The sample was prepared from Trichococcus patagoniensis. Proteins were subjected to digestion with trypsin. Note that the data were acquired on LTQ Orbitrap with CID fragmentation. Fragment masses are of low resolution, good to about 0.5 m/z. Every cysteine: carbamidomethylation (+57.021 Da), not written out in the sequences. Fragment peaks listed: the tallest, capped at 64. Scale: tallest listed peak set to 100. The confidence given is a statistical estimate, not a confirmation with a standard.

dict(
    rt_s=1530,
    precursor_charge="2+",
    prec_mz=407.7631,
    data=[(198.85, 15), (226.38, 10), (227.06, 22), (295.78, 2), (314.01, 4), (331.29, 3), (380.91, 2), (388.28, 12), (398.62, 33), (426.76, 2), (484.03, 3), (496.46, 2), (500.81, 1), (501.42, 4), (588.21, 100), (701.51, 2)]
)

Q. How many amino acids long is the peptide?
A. It contains 8 residues.

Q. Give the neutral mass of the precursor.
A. In daltons, 813.512, from (m/z − 1.00728) × 2.

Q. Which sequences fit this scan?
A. IISLGGVR
Posterior probability: 99%
Next best: nothing close

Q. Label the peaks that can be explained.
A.
588.21  y6
398.62  precursor-18^2
227.06  b2
388.28  y4
501.42  y5
331.29  y3
701.51  y7

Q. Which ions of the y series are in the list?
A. y3, y4, y5, y6 and y7.

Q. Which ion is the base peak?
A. The m/z 588.21 peak is y6, meaning the last 6 residues (SLGGVR), charge 1+.

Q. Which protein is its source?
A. Ribonuclease J (rnj, A0A2T5IRE2), residues 6 to 13.

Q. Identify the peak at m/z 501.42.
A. For m/z 501.42, the assignment is y5: the last 5 residues (LGGVR), charge 1+.